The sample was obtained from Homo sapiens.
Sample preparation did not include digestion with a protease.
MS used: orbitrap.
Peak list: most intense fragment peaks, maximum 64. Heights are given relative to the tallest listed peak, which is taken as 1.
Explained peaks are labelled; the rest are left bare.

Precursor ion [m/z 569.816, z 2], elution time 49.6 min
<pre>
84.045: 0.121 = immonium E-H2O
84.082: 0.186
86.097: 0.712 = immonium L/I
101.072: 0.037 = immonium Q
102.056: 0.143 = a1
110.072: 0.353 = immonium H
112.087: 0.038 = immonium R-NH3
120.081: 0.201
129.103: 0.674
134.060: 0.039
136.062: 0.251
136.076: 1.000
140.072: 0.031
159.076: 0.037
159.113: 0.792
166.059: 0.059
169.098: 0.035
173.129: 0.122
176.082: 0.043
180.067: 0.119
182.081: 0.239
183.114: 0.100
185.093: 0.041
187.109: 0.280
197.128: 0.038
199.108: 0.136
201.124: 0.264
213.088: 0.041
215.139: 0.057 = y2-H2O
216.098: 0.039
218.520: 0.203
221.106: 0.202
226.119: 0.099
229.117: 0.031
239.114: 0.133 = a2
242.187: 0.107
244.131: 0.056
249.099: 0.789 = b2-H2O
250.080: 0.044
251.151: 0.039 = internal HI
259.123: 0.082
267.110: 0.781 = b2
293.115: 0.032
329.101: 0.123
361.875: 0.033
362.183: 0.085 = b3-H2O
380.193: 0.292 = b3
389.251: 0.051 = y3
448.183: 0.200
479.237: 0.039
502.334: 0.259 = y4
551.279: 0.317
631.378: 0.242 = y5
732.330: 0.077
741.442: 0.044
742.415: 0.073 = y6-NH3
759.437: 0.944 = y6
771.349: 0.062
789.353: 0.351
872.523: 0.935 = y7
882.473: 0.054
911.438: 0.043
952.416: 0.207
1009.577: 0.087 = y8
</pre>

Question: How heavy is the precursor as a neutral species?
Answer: 1137.617 Da, found by subtracting 1.00728 from the m/z and multiplying the difference by 2.

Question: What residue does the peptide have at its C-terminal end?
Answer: L/I, that is, leucine or isoleucine.

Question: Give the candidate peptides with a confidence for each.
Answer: EHIQEIRTL
Conf.: 0.99

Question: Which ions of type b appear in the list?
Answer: b2 and b3.

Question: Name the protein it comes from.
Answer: CDK5 regulatory subunit-associated protein 2 (CDK5RAP2, Q96SN8), residues 1397 to 1405.

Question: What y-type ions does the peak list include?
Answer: y3, y4, y5, y6, y7 and y8.